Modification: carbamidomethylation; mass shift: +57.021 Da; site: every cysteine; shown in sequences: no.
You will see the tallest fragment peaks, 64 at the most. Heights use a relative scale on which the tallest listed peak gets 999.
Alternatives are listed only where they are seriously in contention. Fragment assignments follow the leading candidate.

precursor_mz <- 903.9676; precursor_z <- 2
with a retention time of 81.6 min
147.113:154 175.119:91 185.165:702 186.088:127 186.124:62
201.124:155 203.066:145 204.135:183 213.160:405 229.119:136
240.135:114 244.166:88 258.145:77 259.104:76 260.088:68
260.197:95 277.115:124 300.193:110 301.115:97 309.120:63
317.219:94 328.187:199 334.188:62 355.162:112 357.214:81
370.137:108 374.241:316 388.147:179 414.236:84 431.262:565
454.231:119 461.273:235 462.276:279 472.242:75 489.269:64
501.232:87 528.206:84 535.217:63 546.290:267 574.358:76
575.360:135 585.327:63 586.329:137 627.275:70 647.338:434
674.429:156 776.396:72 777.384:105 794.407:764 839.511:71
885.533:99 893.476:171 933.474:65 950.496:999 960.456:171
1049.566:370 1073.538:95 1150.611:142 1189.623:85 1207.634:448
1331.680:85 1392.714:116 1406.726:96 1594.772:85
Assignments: y1 = 147.113 | a2 = 185.165 | internal GQ = 186.088 | internal LS = 201.124 | internal SD = 203.066 | b2 = 213.160 | internal GTV-H2O = 240.135 | internal GTV = 258.145 | internal SDG = 260.088 | y2 = 260.197 | b3 = 300.193 | internal DGQ = 301.115 | y3-NH3 = 357.214 | y3 = 374.241 | internal SDGQ = 388.147 | y4-NH3 = 414.236 | y4 = 431.262 | b5-H2O = 454.231 | b5 = 472.242 | y5 = 546.290 | y6 = 647.338 | y7-H2O = 776.396 | y7-NH3 = 777.384 | y7 = 794.407 | y8 = 893.476 | y9-NH3 = 933.474 | y9 = 950.496 | y10 = 1049.566 | y11 = 1150.611 | y12-H2O = 1189.623 | y12 = 1207.634 | y14 = 1392.714 | y16 = 1594.772
Proposed peptides:
#1 VLSDGQGTVGVFTDGNLK [99%]
Modified residues: none; Explained intensity: 69%; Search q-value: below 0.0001; Taxon: Fusobacterium nucleatum; Observed mass: 1805.921 Da; Residues whose order the peaks leave open: V1-L2

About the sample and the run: organism=Fusobacterium nucleatum subsp. nucleatum ATCC 23726. Experimental condition: strain: ATCC 23726; material: cells; genome: NZ_CP028109.1. Protease for the digest: trypsin. Instrument: Orbitrap Fusion (fragmentation by HCD).